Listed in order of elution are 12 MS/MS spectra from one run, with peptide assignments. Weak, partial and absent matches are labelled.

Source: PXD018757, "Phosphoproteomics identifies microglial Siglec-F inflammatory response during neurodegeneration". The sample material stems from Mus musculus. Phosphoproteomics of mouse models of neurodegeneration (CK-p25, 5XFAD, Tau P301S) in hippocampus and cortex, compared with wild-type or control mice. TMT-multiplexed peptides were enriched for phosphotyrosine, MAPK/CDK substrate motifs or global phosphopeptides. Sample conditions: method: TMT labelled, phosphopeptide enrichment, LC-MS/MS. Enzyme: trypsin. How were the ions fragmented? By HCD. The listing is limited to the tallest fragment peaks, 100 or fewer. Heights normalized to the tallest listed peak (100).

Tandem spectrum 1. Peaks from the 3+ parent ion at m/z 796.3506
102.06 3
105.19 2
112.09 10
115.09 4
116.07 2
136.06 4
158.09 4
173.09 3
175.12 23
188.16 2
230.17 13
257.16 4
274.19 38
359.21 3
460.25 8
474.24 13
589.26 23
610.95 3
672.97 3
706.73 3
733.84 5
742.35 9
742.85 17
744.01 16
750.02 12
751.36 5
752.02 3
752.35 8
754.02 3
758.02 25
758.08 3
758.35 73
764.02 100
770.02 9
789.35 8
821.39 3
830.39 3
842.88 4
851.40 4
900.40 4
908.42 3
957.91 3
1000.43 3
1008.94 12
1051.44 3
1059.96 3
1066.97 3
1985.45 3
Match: [+229.1629]-EDDAESGGRRS[+79.9663]EAEEGEVR - low / [+229.1629]-EDDAES[+79.9663]GGRRSEAEEGEVR - low
Ion assignments (best match):
* 102.06 = Imm-E
* 112.09 = Imm-R-NH3
* 158.09 = y1-NH3
* 175.12 = y1
* 230.17 = intact tag
* 257.16 = y2-NH3
* 274.19 = y2
* 359.21 = b1
* 460.25 = y4
* 474.24 = b2
* 589.26 = b3
* 789.35 = b5
* 900.40 = y8-H2O
* 908.42 = y17-H3PO4++

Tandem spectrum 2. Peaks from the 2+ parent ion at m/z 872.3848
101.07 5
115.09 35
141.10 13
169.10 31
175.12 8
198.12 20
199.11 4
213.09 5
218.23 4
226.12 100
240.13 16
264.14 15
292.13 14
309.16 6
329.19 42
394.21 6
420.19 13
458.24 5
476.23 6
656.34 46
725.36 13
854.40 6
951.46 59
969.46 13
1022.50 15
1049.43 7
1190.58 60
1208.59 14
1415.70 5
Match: [+42.0106]-STPQPAAPES[+79.9663]PTEGPR - very high
Calculated mass: 1742.7513 Da
Ion assignments:
* 101.07 = Imm-Q
* 141.10 = int(PA-CO)
* 169.10 = int(PA)
* 175.12 = y1
* 198.12 = int(PQ-CO)
* 199.11 = int(TP)
* 213.09 = b2-H2O
* 226.12 = int(PQ)
* 240.13 = int(PAA)
* 329.19 = y3
* 394.21 = int(PQPA)
* 458.24 = y4
* 476.23 = y9-H3PO4++
* 656.34 = y6
* 725.36 = y7-H3PO4
* 854.40 = y8-H3PO4
* 951.46 = y9-H3PO4
* 1022.50 = y10-H3PO4
* 1049.43 = y9
* 1190.58 = y12-H3PO4
* 1415.70 = y14-H3PO4

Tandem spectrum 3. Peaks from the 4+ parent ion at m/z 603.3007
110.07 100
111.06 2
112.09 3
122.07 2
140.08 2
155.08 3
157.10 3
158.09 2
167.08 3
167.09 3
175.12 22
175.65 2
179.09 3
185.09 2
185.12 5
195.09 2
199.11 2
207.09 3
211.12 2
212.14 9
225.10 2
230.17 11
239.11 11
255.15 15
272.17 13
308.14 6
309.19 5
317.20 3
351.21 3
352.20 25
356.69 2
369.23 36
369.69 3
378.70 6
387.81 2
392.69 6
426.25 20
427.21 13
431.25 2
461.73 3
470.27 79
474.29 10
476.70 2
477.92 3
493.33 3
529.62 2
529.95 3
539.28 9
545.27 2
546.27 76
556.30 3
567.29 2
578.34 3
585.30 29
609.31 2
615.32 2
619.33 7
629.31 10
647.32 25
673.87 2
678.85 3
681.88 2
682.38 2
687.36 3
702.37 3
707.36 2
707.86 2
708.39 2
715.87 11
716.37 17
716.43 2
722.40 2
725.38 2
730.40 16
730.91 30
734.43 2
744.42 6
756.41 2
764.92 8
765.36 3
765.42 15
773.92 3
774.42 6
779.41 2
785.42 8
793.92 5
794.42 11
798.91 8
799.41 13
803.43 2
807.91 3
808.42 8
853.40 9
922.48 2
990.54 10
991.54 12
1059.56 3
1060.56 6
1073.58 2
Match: [+229.1629]-SGGDTHS[+79.9663]PPRGLGPSIDTPPR - very high
Calculated mass: 2409.1641 Da
Ion assignments:
* 110.07 = Imm-H
* 112.09 = Imm-R-NH3
* 155.08 = int(GP)
* 157.10 = int(PS-CO)
* 158.09 = y1-NH3
* 167.08 = int(PS-H2O)
* 175.12 = y1
* 185.09 = int(PS)
* 185.12 = y3++
* 199.11 = int(TP)
* 211.12 = int(TH-CO)
* 230.17 = intact tag
* 239.11 = int(TH)
* 255.15 = y2-NH3
* 272.17 = y2
* 317.20 = b1
* 351.21 = y3-H2O
* 352.20 = y3-NH3
* 369.23 = y3
* 392.69 = b6++
* 427.21 = b7-H3PO4++
* 431.25 = b3
* 461.73 = y9-NH3++
* 470.27 = y4
* 546.27 = b4
* 567.29 = y5-H2O
* 578.34 = int(PPRGLG)
* 585.30 = y5
* 619.33 = a5
* 629.31 = b5-H2O
* 647.32 = b5
* 681.88 = y13++
* 682.38 = y13++ isotope
* 687.36 = b12-H3PO4++
* 715.87 = b13-H3PO4++
* 716.37 = b13-H3PO4++ isotope
* 730.40 = y14++
* 764.92 = y15-H3PO4++
* 765.42 = y15-H3PO4++ isotope
* 785.42 = y7
* 807.91 = b15-H3PO4++
* 853.40 = b7-H3PO4

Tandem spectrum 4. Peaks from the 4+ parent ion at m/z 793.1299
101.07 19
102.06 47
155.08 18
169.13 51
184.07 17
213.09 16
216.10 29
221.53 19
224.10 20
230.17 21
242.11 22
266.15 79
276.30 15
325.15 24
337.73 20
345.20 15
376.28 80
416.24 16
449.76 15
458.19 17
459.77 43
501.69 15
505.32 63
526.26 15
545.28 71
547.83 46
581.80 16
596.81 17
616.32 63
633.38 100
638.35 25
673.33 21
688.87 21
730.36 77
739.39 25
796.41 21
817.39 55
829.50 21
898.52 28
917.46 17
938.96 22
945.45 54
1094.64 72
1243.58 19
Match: [+229.1629]-DAEAGGSQSQTPGSTASSEPVS[+79.9663]PVQEK[+229.1629] - very high
Calculated mass: 3168.4866 Da
Ion assignments:
* 101.07 = Imm-Q
* 102.06 = Imm-E
* 155.08 = int(PG)
* 216.10 = int(SQ)
* 224.10 = int(PGS-H2O)
* 230.17 = intact tag
* 242.11 = int(PGS)
* 345.20 = b1
* 376.28 = y1
* 416.24 = b2
* 449.76 = y6-H3PO4++
* 505.32 = y2
* 545.28 = b3
* 547.83 = y8-H3PO4++
* 596.81 = y8++
* 616.32 = b4
* 633.38 = y3
* 673.33 = b5
* 730.36 = b6
* 817.39 = b7
* 829.50 = y5
* 898.52 = y6-H3PO4
* 945.45 = b8
* 1094.64 = y8-H3PO4
* 1243.58 = b11-H2O

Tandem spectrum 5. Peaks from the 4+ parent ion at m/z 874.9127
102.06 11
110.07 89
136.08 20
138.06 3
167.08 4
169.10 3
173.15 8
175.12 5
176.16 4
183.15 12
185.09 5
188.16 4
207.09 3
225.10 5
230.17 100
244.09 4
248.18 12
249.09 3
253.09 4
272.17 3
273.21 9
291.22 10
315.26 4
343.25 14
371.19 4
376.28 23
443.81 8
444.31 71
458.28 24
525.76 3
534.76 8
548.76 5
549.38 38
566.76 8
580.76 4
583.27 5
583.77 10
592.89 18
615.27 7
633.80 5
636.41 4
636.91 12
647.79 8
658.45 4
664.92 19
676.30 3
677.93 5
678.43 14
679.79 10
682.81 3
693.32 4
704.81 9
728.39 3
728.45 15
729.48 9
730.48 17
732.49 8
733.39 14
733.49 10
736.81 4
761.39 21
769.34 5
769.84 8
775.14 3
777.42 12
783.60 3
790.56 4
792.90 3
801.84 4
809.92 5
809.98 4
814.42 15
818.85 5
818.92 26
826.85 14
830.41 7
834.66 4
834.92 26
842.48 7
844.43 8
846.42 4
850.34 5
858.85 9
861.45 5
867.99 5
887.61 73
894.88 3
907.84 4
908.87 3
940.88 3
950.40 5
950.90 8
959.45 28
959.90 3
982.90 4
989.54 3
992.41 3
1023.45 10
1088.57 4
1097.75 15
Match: [+229.1629]-LDSSEM[+15.9949]DHS[+79.9663]ENEDYTM[+15.9949]SSPLPGK[+229.1629]K[+229.1629] - very high
Calculated mass: 3495.6031 Da
Ion assignments:
* 102.06 = Imm-E
* 110.07 = Imm-H
* 136.08 = Imm-Y
* 167.08 = int(SP-H2O)
* 185.09 = int(SP)
* 225.10 = int(DH-CO)
* 230.17 = intact tag
* 244.09 = int(EN)
* 249.09 = int(TM[+15.9949])
* 253.09 = int(DH)
* 315.26 = a1
* 343.25 = b1
* 376.28 = y1
* 444.31 = y4++
* 458.28 = b2
* 549.38 = y6++
* 580.76 = b8++
* 592.89 = y7++
* 615.27 = b9-H3PO4++
* 636.41 = y8++
* 679.79 = b10-H3PO4++
* 733.39 = a5
* 736.81 = b11-H3PO4++
* 761.39 = b5
* 790.56 = y3
* 844.43 = b6-CH4SO
* 858.85 = b13-H3PO4++
* 887.61 = y4
* 907.84 = b13++
* 959.45 = b7-CH4SO
* 1023.45 = b7
* 1097.75 = y6

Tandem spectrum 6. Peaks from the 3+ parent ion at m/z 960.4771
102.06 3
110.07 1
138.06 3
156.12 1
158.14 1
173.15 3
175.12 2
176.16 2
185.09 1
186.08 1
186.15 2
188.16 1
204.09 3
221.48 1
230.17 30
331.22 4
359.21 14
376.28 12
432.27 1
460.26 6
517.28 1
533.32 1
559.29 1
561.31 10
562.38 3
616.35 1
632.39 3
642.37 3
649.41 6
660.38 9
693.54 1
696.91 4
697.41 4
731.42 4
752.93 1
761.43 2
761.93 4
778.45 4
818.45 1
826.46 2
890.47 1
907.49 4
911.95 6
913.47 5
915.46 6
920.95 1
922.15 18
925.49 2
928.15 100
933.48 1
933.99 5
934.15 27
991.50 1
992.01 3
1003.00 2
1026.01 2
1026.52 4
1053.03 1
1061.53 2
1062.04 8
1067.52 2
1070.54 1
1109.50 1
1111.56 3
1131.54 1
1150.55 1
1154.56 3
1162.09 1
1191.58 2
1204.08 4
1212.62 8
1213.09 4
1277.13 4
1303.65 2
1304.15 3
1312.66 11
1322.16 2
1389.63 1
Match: [+229.1629]-ETTVAS[+79.9663]DSEEEAGK[+229.1629]EESSVK[+229.1629] - low / [+229.1629]-ETTVASDS[+79.9663]EEEAGK[+229.1629]EESSVK[+229.1629] - low
Ion assignments (best match):
* 102.06 = Imm-E
* 230.17 = intact tag
* 331.22 = a1
* 359.21 = b1
* 376.28 = y1
* 432.27 = a2
* 460.26 = b2
* 533.32 = a3
* 561.31 = b3
* 562.38 = y3
* 616.35 = int(K[+229.1629]EE)
* 632.39 = y4-NH3
* 642.37 = b4-H2O
* 649.41 = y4
* 660.38 = b4
* 696.91 = y9++
* 697.41 = y9++ isotope
* 731.42 = b5
* 761.43 = y10++
* 778.45 = y5
* 890.47 = y12++
* 907.49 = y6
* 915.46 = b7-H3PO4
* 933.99 = y13++
* 991.50 = y14++
* 992.01 = y14++ isotope
* 1026.01 = y15-H3PO4++
* 1026.52 = y15-H3PO4++ isotope
* 1061.53 = y16-H3PO4++
* 1131.54 = b9-H3PO4
* 1389.63 = b11-H3PO4

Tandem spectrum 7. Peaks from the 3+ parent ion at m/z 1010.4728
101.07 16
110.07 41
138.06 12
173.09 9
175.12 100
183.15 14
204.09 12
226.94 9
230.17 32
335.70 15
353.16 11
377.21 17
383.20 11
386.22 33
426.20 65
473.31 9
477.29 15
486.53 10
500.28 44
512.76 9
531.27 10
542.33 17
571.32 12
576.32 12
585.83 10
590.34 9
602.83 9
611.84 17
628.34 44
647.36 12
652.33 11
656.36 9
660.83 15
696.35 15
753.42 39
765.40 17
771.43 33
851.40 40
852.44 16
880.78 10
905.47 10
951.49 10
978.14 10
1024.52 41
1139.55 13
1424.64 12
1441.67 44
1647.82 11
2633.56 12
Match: [+229.1629]-SRS[+79.9663]QT[+79.9663]PLSTAAVSSQDTASHGAPLDR - low / [+229.1629]-SRS[+79.9663]QTPLS[+79.9663]TAAVSSQDTASHGAPLDR - very low / [+229.1629]-SRS[+79.9663]QTPLST[+79.9663]AAVSSQDTASHGAPLDR - very low
Ion assignments (best match):
* 101.07 = Imm-Q
* 110.07 = Imm-H
* 173.09 = int(TA)
* 175.12 = y1
* 230.17 = intact tag
* 335.70 = b4-H3PO4++
* 353.16 = int(ASHG)
* 383.20 = y7++
* 426.20 = b5-H3PO4++
* 473.31 = b2
* 500.28 = y4
* 512.76 = y10++
* 531.27 = b7-H3PO4++
* 542.33 = b3-H3PO4
* 571.32 = y5
* 628.34 = y6
* 660.83 = b10-H3PO4++
* 696.35 = b11-H3PO4++
* 765.40 = y7
* 851.40 = b5-H3PO4
* 852.44 = y8
* 1024.52 = y10
* 1139.55 = y11
* 1424.64 = y14-NH3
* 1441.67 = y14

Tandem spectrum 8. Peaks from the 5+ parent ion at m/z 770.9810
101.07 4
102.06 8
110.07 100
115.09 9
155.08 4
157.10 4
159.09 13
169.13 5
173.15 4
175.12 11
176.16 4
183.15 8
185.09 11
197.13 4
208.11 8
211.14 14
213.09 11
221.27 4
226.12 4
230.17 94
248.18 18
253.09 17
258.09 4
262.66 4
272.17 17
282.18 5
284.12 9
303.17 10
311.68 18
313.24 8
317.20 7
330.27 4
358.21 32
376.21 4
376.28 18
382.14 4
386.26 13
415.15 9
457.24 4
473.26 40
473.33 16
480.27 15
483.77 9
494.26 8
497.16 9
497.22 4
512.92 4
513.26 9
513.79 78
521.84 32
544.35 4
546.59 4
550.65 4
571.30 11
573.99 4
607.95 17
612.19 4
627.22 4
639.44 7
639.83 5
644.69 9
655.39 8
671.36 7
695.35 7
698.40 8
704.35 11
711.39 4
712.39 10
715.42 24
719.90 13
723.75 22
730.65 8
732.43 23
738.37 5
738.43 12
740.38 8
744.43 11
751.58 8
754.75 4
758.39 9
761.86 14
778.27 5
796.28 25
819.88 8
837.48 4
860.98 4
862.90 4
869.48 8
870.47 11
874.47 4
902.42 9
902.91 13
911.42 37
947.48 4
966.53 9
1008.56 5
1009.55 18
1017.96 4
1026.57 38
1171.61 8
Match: [+229.1629]-SSS[+79.9663]PTSHWK[+229.1629]PLAPDPSDDEHDPVDSISRPR - moderate / [+229.1629]-SS[+79.9663]SPTSHWK[+229.1629]PLAPDPSDDEHDPVDSISRPR - very low
Ion assignments (best match):
* 102.06 = Imm-E
* 110.07 = Imm-H
* 157.10 = int(PS-CO)
* 159.09 = Imm-W
* 169.13 = int(PV-CO)
* 175.12 = y1
* 183.15 = int(PL-CO)
* 185.09 = int(PS)
* 197.13 = int(PV)
* 211.14 = int(PL)
* 213.09 = int(PD)
* 230.17 = intact tag
* 253.09 = int(HD)
* 272.17 = y2
* 282.18 = int(PLA)
* 284.12 = int(APD)
* 317.20 = b1
* 358.21 = y6++
* 382.14 = int(DEH)
* 415.15 = int(DPSD)
* 473.26 = b3-H3PO4
* 494.26 = int(PLAPD)
* 497.16 = int(DDEH)
* 497.22 = b7++
* 512.92 = b9+++
* 513.79 = y9++
* 544.35 = int(WK[+229.1629])
* 546.59 = y14+++
* 571.30 = y10++
* 607.95 = y16+++
* 627.22 = int(PDPSDD)
* 639.44 = int(K[+229.1629]PLA)
* 639.83 = y11++
* 671.36 = b5-H3PO4
* 695.35 = y12-H2O++
* 698.40 = y6-NH3
* 704.35 = y12++
* 715.42 = y6
* 719.90 = b9-H3PO4++
* 758.39 = b6-H3PO4
* 761.86 = y13++
* 862.90 = y15++
* 902.42 = y16-H2O++
* 902.91 = y16-NH3++
* 911.42 = y16++
* 966.53 = b14-H3PO4++
* 1008.56 = y9-H2O
* 1009.55 = y9-NH3
* 1026.57 = y9

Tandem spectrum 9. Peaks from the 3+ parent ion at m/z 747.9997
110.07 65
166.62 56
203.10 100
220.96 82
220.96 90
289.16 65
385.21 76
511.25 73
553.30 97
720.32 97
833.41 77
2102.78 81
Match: [+229.1629]-SNEC[+57.0215]LVSDSPEGSPALS[+79.9663]PS - high
Calculated mass: 2240.9711 Da
Ion assignments:
* 203.10 = y2
* 385.21 = y4-H3PO4
* 553.30 = y6-H3PO4
* 720.32 = b4
* 833.41 = b5

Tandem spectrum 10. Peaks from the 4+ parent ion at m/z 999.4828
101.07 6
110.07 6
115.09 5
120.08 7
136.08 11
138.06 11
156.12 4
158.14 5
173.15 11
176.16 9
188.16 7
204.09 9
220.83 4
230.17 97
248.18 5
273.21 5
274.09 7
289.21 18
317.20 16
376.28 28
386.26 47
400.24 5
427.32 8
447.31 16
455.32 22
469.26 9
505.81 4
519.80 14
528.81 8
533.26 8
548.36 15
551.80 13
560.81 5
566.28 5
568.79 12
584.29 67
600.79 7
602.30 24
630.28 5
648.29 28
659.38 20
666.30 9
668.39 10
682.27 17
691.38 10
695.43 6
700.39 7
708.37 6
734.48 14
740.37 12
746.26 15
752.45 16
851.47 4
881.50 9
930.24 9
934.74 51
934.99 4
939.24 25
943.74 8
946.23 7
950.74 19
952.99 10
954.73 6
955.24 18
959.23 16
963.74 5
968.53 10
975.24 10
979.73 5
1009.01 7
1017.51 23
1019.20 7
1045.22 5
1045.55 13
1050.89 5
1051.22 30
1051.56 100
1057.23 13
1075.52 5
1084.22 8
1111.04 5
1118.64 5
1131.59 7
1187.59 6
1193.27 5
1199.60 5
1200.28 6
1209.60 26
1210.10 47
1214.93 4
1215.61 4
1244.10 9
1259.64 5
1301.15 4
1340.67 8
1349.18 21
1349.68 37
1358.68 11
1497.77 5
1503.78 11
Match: [+229.1629]-SM[+15.9949]S[+79.9663]DPK[+229.1629]PLS[+79.9663]PTADESSRAPFQYSEGFTAK[+229.1629] - high
Calculated mass: 3993.8717 Da
Ion assignments:
* 101.07 = Imm-Q
* 120.08 = Imm-F
* 136.08 = Imm-Y
* 230.17 = intact tag
* 289.21 = a1
* 317.20 = b1
* 376.28 = y1
* 400.24 = b2-CH4SO
* 447.31 = y2
* 533.26 = b3-H3PO4
* 548.36 = y3
* 551.80 = b6-H3PO4++
* 600.79 = b6++
* 648.29 = b4-H3PO4
* 682.27 = b4-CH4SO
* 695.43 = y4
* 740.37 = b9-H3PO4++
* 746.26 = b4
* 752.45 = y5
* 881.50 = y6
* 952.99 = y15++
* 968.53 = y7
* 1017.51 = y16++
* 1131.59 = y8
* 1209.60 = y20++
* 1210.10 = y20++ isotope
* 1244.10 = y21-H3PO4++
* 1349.18 = y23-H3PO4++
* 1349.68 = y23-H3PO4++ isotope
* 1503.78 = y11

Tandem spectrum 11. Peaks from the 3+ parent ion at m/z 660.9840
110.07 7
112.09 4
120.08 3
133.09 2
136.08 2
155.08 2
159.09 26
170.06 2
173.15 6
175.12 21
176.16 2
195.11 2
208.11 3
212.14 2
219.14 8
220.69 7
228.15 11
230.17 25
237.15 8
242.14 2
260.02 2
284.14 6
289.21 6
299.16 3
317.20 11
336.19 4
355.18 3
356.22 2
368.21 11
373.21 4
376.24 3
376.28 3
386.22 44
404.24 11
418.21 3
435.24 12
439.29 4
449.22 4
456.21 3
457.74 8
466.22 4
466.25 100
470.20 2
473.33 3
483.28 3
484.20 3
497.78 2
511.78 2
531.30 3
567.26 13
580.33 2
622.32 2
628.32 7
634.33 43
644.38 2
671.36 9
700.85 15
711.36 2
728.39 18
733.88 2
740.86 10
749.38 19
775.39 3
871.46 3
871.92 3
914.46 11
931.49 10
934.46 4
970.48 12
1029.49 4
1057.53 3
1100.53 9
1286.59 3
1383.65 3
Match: [+229.1629]-SS[+79.9663]PPWADWGPRPYR - very high
Calculated mass: 1979.9246 Da
Ion assignments:
* 112.09 = Imm-R-NH3
* 136.08 = Imm-Y
* 155.08 = int(GP)
* 159.09 = Imm-W
* 175.12 = y1
* 195.11 = int(PP)
* 230.17 = intact tag
* 284.14 = int(PW)
* 289.21 = a1
* 317.20 = b1
* 336.19 = y5-NH3++
* 355.18 = int(PWA)
* 373.21 = y6++
* 386.22 = b2-H3PO4
* 418.21 = y3-NH3
* 435.24 = y3
* 456.21 = a2
* 457.74 = y7-NH3++
* 466.25 = y7++
* 470.20 = int(PWAD)
* 483.28 = b3-H3PO4
* 484.20 = b2
* 567.26 = int(PPWAD)
* 580.33 = b4-H3PO4
* 628.32 = parent-H3PO4+++
* 671.36 = y5-NH3
* 700.85 = y11++
* 728.39 = y6-NH3
* 740.86 = y12-NH3++
* 749.38 = y12++
* 914.46 = y7-NH3
* 931.49 = y7
* 1029.49 = y8-NH3
* 1100.53 = y9-NH3

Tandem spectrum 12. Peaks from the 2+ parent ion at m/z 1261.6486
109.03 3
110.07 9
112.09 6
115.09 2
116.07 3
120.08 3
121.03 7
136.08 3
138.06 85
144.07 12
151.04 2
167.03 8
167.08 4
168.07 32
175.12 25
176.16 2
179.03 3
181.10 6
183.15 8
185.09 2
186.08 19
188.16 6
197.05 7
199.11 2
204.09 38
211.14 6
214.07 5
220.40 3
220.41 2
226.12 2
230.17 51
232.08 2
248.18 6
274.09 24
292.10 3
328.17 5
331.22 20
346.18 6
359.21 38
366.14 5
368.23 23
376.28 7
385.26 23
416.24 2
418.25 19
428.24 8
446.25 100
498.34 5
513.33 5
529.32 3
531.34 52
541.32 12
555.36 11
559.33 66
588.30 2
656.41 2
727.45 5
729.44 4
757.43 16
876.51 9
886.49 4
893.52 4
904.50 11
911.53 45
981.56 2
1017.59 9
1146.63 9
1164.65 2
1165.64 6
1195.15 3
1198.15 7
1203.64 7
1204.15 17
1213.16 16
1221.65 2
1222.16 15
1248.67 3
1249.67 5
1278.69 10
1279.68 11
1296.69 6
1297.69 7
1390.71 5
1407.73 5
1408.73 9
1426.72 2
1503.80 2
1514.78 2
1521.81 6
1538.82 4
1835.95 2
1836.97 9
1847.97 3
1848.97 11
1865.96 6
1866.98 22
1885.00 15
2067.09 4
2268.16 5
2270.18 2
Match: [+229.1629]-ESLPTFLEGGPSS[+79.9663]PSATGLPLR - high / [+229.1629]-ESLPTFLEGGPS[+79.9663]SPSATGLPLR - very low
Calculated mass: 2521.2668 Da
Ion assignments (best match):
* 112.09 = Imm-R-NH3
* 120.08 = Imm-F
* 167.08 = int(PS-H2O)
* 175.12 = y1
* 181.10 = int(PT-H2O)
* 183.15 = int(LP-CO)
* 185.09 = int(PS)
* 199.11 = int(PT)
* 211.14 = int(LP)
* 230.17 = intact tag
* 328.17 = int(PTF-H2O)
* 331.22 = a1
* 346.18 = int(PTF)
* 359.21 = b1
* 368.23 = y3-NH3
* 385.26 = y3
* 418.25 = a2
* 428.24 = b2-H2O
* 446.25 = b2
* 498.34 = y4
* 531.34 = a3
* 541.32 = b3-H2O
* 555.36 = y5
* 559.33 = b3
* 588.30 = int(PTFLE)
* 656.41 = y6
* 727.45 = y7
* 729.44 = a5
* 757.43 = b5
* 876.51 = a6
* 886.49 = b6-H2O
* 893.52 = y9-H2O
* 904.50 = b6
* 911.53 = y9
* 1017.59 = b7
* 1146.63 = b8
* 1164.65 = y12-H3PO4
* 1203.64 = b9
* 1221.65 = y13-H3PO4
* 1278.69 = y14-H3PO4
* 1279.68 = y14-H3PO4 isotope
* 1407.73 = y15-H3PO4